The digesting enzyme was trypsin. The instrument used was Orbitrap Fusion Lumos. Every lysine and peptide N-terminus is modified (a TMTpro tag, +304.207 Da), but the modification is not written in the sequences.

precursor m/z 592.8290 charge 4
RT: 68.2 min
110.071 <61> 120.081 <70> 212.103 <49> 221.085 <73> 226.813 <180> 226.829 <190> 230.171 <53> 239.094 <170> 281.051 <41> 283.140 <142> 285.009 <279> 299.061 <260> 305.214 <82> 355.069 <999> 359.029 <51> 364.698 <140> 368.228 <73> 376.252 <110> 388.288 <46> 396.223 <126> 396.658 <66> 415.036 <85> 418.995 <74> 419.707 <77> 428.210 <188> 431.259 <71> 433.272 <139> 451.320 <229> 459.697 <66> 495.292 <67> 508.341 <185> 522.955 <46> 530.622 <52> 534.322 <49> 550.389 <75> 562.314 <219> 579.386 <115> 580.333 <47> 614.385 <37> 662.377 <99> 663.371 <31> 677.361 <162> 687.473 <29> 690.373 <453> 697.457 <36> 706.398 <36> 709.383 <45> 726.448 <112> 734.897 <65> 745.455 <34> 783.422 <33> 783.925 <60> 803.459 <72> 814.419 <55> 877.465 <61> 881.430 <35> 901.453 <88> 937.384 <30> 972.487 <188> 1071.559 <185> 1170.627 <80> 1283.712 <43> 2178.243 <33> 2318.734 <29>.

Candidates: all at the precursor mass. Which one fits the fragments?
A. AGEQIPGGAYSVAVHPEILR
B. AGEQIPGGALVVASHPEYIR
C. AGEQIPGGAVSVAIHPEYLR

B, sequence AGEQIPGGALVVASHPEYIR. Matched ions (b and y): 9 for A, 14 for B and 11 for C.

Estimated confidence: 99%
Annotation:
677.361: y5+
814.419: y6+
901.453: y7+
972.487: y8+
1071.559: y9+
1170.627: y10+
1283.712: y11+
734.897: y14++
783.422: y15++
376.252: b1+
433.272: b2+
562.314: b3+
690.373: b4+
803.459: b5+
534.322: a3+
662.377: a4+
212.103: internal PGG
283.140: internal PGGA
396.223: internal QIPG
428.210: internal GEQI
495.292: internal PGGALV
110.071: Imm-H
305.214: intact tag
783.925: y15++ M+1